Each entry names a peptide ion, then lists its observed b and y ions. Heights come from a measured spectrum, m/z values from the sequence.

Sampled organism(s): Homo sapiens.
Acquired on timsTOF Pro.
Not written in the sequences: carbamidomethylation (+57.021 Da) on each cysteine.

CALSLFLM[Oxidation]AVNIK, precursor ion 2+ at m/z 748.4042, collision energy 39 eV
232.075 / 1.00 "b2"
345.159 / 0.98 "b3"
374.240 / 0.76 "y3"
432.191 / 0.54 "b4"
473.308 / 0.74 "y4"
544.345 / 0.29 "y5"
545.275 / 0.44 "b5"
691.381 / 0.93 "y6"
692.344 / 0.73 "b6"
804.465 / 0.61 "y7"
805.428 / 0.24 "b7"
951.533 / 0.73 "y8"
1023.500 / 0.29 "b9"
1064.617 / 0.13 "y9"
1151.649 / 0.12 "y10"

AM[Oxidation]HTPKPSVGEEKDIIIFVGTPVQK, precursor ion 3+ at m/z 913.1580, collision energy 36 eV
356.139 / 0.56 "b3"
457.186 / 0.19 "b4"
471.293 / 0.75 "y4"
572.340 / 0.20 "y5"
629.362 / 0.33 "y6"
704.848 / 0.26 "b13^2+"
728.430 / 0.25 "y7"
729.440 / 0.38 "y13^2+"
762.362 / 0.70 "b14^2+"
818.904 / 1.00 "b15^2+"
875.446 / 0.26 "b16^2+"
875.499 / 0.46 "y8"
931.988 / 0.62 "b17^2+"
988.583 / 0.48 "y9"
1005.522 / 0.47 "b18^2+"
1083.567 / 0.68 "b20^2+"
1101.667 / 0.21 "y10"
1134.091 / 0.46 "b21^2+"
1141.144 / 0.43 "y21^2+"
1191.668 / 0.42 "y22^2+"
1296.181 / 0.09 "b24^2+"

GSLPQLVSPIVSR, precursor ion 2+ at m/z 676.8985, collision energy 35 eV
258.145 / 0.24 "b3"
262.151 / 0.46 "y2"
483.256 / 0.54 "b5"
596.340 / 0.38 "b6"
658.388 / 0.27 "y6"
757.457 / 1.00 "y7"
782.441 / 0.42 "b8"
870.541 / 0.85 "y8"
1095.652 / 0.24 "y10"

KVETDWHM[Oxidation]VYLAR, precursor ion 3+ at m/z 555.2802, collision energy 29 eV
228.171 / 0.51 "b2"
359.240 / 0.38 "y3"
448.717 / 0.40 "b7^2+"
453.237 / 0.39 "y7^2+"
522.234 / 0.33 "b8^2+"
522.303 / 0.33 "y4"
546.276 / 0.44 "y8^2+"
573.288 / 0.30 "b5"
603.790 / 0.40 "y9^2+"
621.372 / 1.00 "y5"
653.300 / 0.31 "b10^2+"
654.314 / 0.39 "y10^2+"
709.842 / 0.43 "b11^2+"
718.835 / 0.50 "y11^2+"
745.361 / 0.12 "b12^2+"
759.367 / 0.14 "b6"
768.369 / 0.29 "y12^2+"
768.407 / 0.50 "y6"
896.426 / 0.12 "b7"
905.466 / 0.19 "y7"

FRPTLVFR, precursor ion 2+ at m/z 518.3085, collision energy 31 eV
304.177 / 0.20 "b2"
322.187 / 0.07 "y2"
421.256 / 0.16 "y3"
502.277 / 0.19 "b4"
534.340 / 0.20 "y4"
615.361 / 0.29 "b5"
635.388 / 0.21 "y5"
714.430 / 0.45 "b6"
732.440 / 1.00 "y6"
861.498 / 0.15 "b7"

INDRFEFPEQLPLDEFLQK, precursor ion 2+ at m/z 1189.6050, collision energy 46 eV
343.161 / 0.71 "b3"
388.255 / 1.00 "y3"
499.262 / 0.68 "b4"
535.324 / 0.62 "y4"
664.366 / 0.54 "y5"
775.373 / 0.33 "b6"
922.442 / 0.92 "b7"
989.530 / 0.96 "y8"
1019.495 / 0.57 "b8"
1148.537 / 0.86 "b9"
1276.596 / 0.32 "b10"
1389.680 / 0.16 "b11"

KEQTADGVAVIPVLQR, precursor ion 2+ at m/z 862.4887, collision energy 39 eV
258.145 / 0.22 "b2"
303.178 / 0.09 "y2"
386.203 / 0.31 "b3"
416.262 / 0.26 "y3"
487.251 / 0.33 "b4"
558.288 / 0.09 "b5"
612.383 / 1.00 "y5"
673.315 / 0.62 "b6"
725.467 / 0.39 "y6"
730.337 / 0.21 "b7"
824.535 / 0.25 "y7"
829.405 / 0.37 "b8"
895.572 / 0.51 "y8"
900.442 / 0.36 "b9"
994.641 / 0.20 "y9"
999.511 / 0.33 "b10"
1051.662 / 0.28 "y10"
1112.595 / 0.05 "b11"
1166.689 / 0.15 "y11"
1237.726 / 0.09 "y12"
1338.774 / 0.18 "y13"

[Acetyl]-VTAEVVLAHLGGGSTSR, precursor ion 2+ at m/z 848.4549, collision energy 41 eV
243.134 / 0.35 "b2"
314.171 / 0.19 "b3"
363.199 / 0.18 "y3"
443.214 / 1.00 "b4"
507.252 / 0.20 "y5"
542.282 / 0.36 "b5"
564.274 / 0.19 "y6"
621.295 / 0.61 "y7"
641.350 / 0.58 "b6"
734.379 / 0.23 "y8"
754.435 / 0.26 "b7"
825.472 / 0.27 "b8"
871.438 / 0.74 "y9"
942.475 / 0.17 "y10"
962.531 / 0.26 "b9"
1055.559 / 0.19 "y11"
1075.615 / 0.28 "b10"
1132.636 / 0.09 "b11"
1154.628 / 0.15 "y12"
1253.696 / 0.10 "y13"
1382.739 / 0.26 "y14"

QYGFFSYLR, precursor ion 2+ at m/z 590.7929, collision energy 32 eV
288.203 / 0.28 "y2"
349.151 / 0.27 "b3"
451.266 / 0.26 "y3"
538.298 / 0.74 "y4"
685.367 / 1.00 "y5"
832.435 / 0.20 "y6"
889.457 / 0.79 "y7"
1052.520 / 0.18 "y8"

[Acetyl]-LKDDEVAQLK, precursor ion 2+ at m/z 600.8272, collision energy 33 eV
260.197 / 0.16 "y2"
284.197 / 0.27 "b2"
388.255 / 0.23 "y3"
399.224 / 0.04 "b3"
459.293 / 0.71 "y4"
514.251 / 0.07 "b4"
558.361 / 0.26 "y5"
643.293 / 0.22 "b5"
687.404 / 0.34 "y6"
742.362 / 0.14 "b6"
802.430 / 0.89 "y7"
813.399 / 0.17 "b7"
917.457 / 1.00 "y8"
941.457 / 0.13 "b8"
1045.552 / 0.16 "y9"
1054.542 / 0.12 "b9"